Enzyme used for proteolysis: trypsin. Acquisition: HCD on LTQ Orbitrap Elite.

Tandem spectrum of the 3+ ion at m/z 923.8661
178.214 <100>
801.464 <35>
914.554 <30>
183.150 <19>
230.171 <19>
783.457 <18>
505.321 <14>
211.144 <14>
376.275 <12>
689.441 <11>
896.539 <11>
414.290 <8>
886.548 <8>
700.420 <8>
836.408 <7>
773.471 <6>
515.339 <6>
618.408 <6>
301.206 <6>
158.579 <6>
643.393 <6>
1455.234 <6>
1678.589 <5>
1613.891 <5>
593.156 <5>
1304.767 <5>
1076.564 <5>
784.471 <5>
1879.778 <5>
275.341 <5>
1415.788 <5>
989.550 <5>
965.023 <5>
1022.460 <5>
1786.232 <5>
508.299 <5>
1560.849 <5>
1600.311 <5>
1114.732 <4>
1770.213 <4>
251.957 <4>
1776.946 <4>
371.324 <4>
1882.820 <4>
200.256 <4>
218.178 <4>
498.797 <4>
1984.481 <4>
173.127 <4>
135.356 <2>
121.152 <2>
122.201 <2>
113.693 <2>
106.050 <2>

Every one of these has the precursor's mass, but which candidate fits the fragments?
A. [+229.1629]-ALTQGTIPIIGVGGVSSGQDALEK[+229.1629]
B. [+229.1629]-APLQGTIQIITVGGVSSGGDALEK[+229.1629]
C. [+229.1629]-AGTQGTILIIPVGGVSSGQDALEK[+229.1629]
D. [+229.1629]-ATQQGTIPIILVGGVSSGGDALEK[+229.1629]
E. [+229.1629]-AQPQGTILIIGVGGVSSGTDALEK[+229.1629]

A = [+229.1629]-ALTQGTIPIIGVGGVSSGQDALEK[+229.1629]. Matching the b and y ions to the spectrum gives 13 for A, 5 for B, 7 for C, 5 for D and 5 for E.

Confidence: 0.99
Fragment assignments: 230.171: intact tag, 301.206: b1, 376.275: y1, 414.290: b2, 505.321: y2, 515.339: b3, 618.408: y3, 643.393: b4, 689.441: y4, 700.420: b5, 773.471: a6, 783.457: b6-H2O, 801.464: b6, 896.539: b7-H2O, 914.554: b7, 989.550: y7, 1076.564: y8